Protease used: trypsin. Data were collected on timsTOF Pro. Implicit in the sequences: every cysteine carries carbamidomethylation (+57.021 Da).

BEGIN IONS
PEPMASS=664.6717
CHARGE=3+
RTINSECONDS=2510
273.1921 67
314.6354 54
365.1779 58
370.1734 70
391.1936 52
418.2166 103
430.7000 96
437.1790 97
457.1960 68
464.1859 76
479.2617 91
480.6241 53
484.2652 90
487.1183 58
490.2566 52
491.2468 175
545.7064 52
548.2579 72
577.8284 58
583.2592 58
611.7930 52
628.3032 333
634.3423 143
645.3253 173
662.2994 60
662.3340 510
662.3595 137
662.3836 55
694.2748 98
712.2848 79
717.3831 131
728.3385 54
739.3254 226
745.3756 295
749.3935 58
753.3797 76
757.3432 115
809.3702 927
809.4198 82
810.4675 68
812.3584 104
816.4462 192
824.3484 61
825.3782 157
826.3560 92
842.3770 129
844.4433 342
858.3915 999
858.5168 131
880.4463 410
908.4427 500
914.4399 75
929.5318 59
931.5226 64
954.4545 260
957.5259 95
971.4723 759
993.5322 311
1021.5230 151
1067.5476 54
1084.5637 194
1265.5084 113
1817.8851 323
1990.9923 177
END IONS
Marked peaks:
  491.2468 y4
  628.3032 y5 +H
  757.3432 y6 +E
  858.3915 y7 +T
  971.4723 y8 +I
  1084.5637 y9 +I
  418.2166 b3 +FNR
  662.3340 b5 +PF
  809.3702 b6 +M[+15.9949]
  908.4427 b7 +V
  1021.5230 b8 +I
  739.3254 y6-18
  370.1734 y6-18(2+)
  954.4545 y8-17
  745.3756 b6-64
  844.4433 b7-64
  957.5259 b8-64
  914.4399 b15-18(2+)
  634.3423 a5
  880.4463 a7
  993.5322 a8
  548.2579 int(RPFM[+15.9949])
Rank 1: FNRPFM[+15.9949]VIITEHNTEK
Conf.: 99%
Calculated mass: 1990.9935 Da
Intensity explained: 65%
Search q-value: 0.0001
Precursor neutral mass: 1990.993 Da
Residues whose order the peaks leave open: F1-R3, P4-F5, N13-K16